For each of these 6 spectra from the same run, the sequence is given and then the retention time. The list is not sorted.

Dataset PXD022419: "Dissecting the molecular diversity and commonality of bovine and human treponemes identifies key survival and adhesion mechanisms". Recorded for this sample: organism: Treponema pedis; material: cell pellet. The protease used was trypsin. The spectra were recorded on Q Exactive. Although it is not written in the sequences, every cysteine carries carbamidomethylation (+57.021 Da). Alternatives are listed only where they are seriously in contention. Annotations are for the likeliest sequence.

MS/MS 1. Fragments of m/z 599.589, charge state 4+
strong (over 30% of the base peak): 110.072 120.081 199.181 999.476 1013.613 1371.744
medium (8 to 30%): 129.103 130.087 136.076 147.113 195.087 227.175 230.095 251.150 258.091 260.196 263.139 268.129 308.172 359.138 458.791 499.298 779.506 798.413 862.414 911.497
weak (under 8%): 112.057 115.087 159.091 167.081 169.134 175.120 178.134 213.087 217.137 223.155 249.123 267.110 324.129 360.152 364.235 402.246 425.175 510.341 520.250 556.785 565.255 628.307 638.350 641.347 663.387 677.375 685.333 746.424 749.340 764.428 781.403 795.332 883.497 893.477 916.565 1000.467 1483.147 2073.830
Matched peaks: 110.072 (imm. H) | 120.081 (imm. F) | 129.103 (y1-H2O) | 130.087 (y1-NH3) | 147.113 (y1) | 195.087 (GH internal) | 199.181 (a2) | 223.155 (IH-CO internal) | 227.175 (b2) | 230.095 (PC-CO internal) | 249.123 (TF internal) | 251.150 (IH internal) | 258.091 (PC internal) | 260.196 (y2) | 267.110 (HE internal) | 308.172 (LGH internal) | 324.129 (GHE internal) | 359.138 (PCT internal) | 364.235 (IHL internal) | 425.175 (GHET internal) | 458.791 (y8++) | 510.341 (y4) | 641.347 (b11++) | 663.387 (b6) | 677.375 (y12-H2O++) | 746.424 (b7-H2O) | 764.428 (b7) | 779.506 (y7) | 883.497 (a8) | 893.477 (b8-H2O) | 911.497 (b8) | 916.565 (y8) | 1013.613 (y9) | 1371.744 (y12)
Call: LLLGHETFIPCTPHGVIHLLK, 99%
Retention time: 61.1 min

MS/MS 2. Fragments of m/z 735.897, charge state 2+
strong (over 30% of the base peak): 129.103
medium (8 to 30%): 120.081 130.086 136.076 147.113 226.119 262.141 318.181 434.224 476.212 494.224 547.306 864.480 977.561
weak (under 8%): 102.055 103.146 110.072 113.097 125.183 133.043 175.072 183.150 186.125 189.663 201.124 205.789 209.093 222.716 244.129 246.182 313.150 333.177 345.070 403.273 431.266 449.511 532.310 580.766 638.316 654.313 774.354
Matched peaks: 120.081 (imm. F) | 129.103 (y1-H2O) | 130.086 (y1-NH3) | 136.076 (imm. Y) | 147.113 (y1) | 175.072 (a2) | 244.129 (y2-H2O) | 262.141 (y2) | 313.150 (b3-H2O) | 318.181 (IGF internal) | 333.177 (y3) | 431.266 (IGFI internal) | 434.224 (y4) | 476.212 (b4-H2O) | 494.224 (b4) | 547.306 (y5) | 864.480 (y8) | 977.561 (y9)
Call: SDKYIGFIITADK, 99%
Retention time: 47.5 min

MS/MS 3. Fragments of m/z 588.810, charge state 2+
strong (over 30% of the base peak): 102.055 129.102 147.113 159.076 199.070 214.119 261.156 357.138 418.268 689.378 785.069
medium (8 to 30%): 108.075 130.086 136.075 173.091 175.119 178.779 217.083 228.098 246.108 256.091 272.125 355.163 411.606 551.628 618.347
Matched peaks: 102.055 (imm. E) | 129.102 (y1-H2O) | 130.086 (y1-NH3) | 147.113 (y1) | 159.076 (b2) | 173.091 (AT internal) | 199.070 (SE-H2O internal) | 217.083 (SE internal) | 228.098 (b3-H2O) | 246.108 (b3) | 272.125 (AAE internal) | 357.138 (b4-H2O) | 418.268 (y4) | 618.347 (y6) | 689.378 (y7)
Call: TGSELAAEATVK, 99%
Retention time: 27.8 min

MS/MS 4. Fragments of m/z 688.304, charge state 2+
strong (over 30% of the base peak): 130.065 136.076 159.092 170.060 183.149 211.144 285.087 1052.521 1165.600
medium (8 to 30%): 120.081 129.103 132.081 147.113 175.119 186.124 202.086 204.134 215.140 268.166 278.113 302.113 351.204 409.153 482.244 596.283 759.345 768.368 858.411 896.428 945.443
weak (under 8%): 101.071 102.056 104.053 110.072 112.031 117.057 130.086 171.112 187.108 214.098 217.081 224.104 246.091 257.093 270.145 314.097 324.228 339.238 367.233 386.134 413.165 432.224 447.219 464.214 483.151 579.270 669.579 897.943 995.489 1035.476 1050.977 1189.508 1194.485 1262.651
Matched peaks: 102.056 (imm. E) | 104.053 (imm. M) | 120.081 (imm. F) | 129.103 (y1-H2O) | 130.086 (y1-NH3) | 136.076 (imm. Y) | 147.113 (y1) | 159.092 (imm. W) | 186.124 (y2-H2O) | 187.108 (y2-NH3) | 204.134 (y2) | 302.113 (b2) | 351.204 (y3) | 409.153 (YNM internal) | 464.214 (SVYN internal) | 482.244 (y4) | 579.270 (y5-NH3) | 596.283 (y5) | 759.345 (y6) | 858.411 (y7) | 945.443 (y8) | 1189.508 (y10)
Call: WDESVYNMFGK, 99%
Another precursor seems to contribute: LPIGVQSFEVMR (2+, m/z 688.37): 175.119 (y1) | 211.144 (b2) | 324.228 (b3) | 768.368 (y6) | 896.428 (y7) | 995.489 (y8) | 1052.521 (y9) | 1165.600 (y10) | 1262.651 (y11)
Retention time: 56.3 min

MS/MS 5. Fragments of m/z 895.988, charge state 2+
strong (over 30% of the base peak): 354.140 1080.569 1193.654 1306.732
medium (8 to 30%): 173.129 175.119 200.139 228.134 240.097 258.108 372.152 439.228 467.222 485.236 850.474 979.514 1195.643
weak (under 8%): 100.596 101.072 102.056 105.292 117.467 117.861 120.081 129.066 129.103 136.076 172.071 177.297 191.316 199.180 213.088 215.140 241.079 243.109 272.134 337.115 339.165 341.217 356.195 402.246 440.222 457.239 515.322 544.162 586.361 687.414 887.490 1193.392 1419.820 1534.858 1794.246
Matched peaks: 101.072 (imm. Q) | 102.056 (a1) | 136.076 (imm. Y) | 175.119 (y1) | 200.139 (NL-CO internal) | 215.140 (LT internal) | 228.134 (NL internal) | 240.097 (b2-H2O) | 241.079 (b2-NH3) | 243.109 (QN internal) | 258.108 (b2) | 272.134 (y2-NH3) | 341.217 (NLI internal) | 354.140 (b3-H2O) | 356.195 (QNL internal) | 372.152 (b3) | 402.246 (y3) | 457.239 (a4) | 467.222 (b4-H2O) | 485.236 (b4) | 586.361 (y5) | 687.414 (y6) | 850.474 (y7) | 979.514 (y8) | 1080.569 (y9) | 1193.654 (y10) | 1306.732 (y11) | 1419.820 (y12)
Call: EQNLILTEYTALLNR, 99%
Retention time: 68.3 min

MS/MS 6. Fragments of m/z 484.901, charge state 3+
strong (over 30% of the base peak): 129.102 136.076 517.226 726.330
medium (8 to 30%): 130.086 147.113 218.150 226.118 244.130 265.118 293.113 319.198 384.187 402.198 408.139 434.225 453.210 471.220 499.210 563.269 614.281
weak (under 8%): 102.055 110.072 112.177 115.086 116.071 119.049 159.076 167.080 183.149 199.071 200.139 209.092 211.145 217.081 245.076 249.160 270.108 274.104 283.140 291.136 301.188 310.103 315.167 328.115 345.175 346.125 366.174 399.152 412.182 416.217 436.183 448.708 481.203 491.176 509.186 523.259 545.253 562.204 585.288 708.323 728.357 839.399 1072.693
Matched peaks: 102.055 (imm. E) | 129.102 (y1-H2O) | 130.086 (y1-NH3) | 136.076 (imm. Y) | 147.113 (y1) | 159.076 (TG internal) | 183.149 (PL-CO internal) | 199.071 (DT-H2O internal) | 200.139 (y2-H2O) | 211.145 (PL internal) | 217.081 (DT internal) | 218.150 (y2) | 226.118 (b2-H2O) | 244.130 (b2) | 245.076 (ED internal) | 265.118 (YE-CO internal) | 270.108 (GDP internal) | 274.104 (TGD internal) | 293.113 (YE internal) | 301.188 (y3-H2O) | 319.198 (y3) | 328.115 (EDT-H2O internal) | 345.175 (b3) | 346.125 (EDT internal) | 384.187 (b4-H2O) | 402.198 (b4) | 408.139 (YED internal) | 416.217 (y4-H2O) | 434.225 (y4) | 499.210 (b5-H2O) | 509.186 (YEDT internal) | 517.226 (b5) | 545.253 (y5-H2O) | 563.269 (y5) | 614.281 (b6) | 708.323 (y6-H2O) | 726.330 (y6)
Call: DKTGDPLYEDTAK, 99%
Retention time: 27.3 min